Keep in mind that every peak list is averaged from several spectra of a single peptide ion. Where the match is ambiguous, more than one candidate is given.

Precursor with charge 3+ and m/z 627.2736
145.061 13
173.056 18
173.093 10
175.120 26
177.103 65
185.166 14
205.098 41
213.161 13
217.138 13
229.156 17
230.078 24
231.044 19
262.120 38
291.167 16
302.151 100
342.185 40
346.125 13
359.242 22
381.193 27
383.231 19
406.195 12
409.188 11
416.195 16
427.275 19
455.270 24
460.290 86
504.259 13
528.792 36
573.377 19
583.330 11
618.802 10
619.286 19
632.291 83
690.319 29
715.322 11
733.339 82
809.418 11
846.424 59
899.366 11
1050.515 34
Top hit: DGGAQHFADC[+305.0682]ITAIR
ID confidence: 99%
Modified residues: glutathionylation on C10; Formula: C76H118N24O28S2; Backbone bonds with an ion: 7 of 14; Order taken from the database: D1-G2, A4-D9, A13-I14
Ions assigned: 145.061 a2; 173.056 b2; 175.120 y1; 230.078 b3; 359.242 y3; 460.290 y4; 573.377 y5; 899.366 b9

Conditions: The sample was prepared from Escherichia coli. For these spectra the fragmentation method was HCD.